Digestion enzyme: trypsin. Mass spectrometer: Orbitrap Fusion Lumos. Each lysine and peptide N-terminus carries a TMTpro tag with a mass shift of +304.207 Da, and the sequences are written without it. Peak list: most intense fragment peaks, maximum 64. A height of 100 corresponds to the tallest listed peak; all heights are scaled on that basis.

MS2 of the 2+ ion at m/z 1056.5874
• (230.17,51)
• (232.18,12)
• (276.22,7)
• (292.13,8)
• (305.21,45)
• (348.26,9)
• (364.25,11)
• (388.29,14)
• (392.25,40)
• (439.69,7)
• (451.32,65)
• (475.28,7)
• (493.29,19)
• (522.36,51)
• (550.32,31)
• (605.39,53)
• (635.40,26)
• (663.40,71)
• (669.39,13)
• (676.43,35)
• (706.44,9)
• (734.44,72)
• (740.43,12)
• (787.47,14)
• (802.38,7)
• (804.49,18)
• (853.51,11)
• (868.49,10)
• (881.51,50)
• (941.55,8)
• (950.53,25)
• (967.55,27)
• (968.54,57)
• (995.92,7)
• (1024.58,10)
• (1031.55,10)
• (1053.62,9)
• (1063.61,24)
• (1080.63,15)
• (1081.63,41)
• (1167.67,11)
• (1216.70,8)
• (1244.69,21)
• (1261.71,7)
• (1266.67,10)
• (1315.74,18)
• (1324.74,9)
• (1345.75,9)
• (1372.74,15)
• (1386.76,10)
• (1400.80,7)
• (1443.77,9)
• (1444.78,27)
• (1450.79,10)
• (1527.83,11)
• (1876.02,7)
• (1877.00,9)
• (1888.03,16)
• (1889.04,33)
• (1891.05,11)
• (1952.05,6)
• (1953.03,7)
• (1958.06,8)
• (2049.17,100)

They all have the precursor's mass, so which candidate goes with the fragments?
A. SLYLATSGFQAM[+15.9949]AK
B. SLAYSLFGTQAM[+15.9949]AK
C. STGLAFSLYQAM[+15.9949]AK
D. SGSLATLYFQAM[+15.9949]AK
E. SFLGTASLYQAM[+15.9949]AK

The answer is C. Matched b and y ions per candidate: 10 for A, 9 for B, 16 for C, 9 for D and 13 for E.

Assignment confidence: very strong, 99%
Assigned peaks: 292.13 int YQ, 305.21 intact tag, 364.25 a1, 392.25 b1, 451.32 y1, 475.28 b2-H2O, 493.29 b2, 522.36 y2, 550.32 b3, 605.39 y3-CH4SO, 635.40 a4, 663.40 b4, 669.39 y3, 676.43 y4-CH4SO, 706.44 a5, 734.44 b5, 740.43 y4, 804.49 y5-CH4SO, 853.51 a6, 868.49 y5, 881.51 b6, 950.53 b7-H2O, 967.55 y6-CH4SO, 968.54 b7, 1024.58 parent-CH4SO++, 1031.55 y6, 1053.62 a8, 1063.61 b8-H2O, 1080.63 y7-CH4SO, 1081.63 b8, 1167.67 y8-CH4SO, 1216.70 a9, 1244.69 b9, 1372.74 b10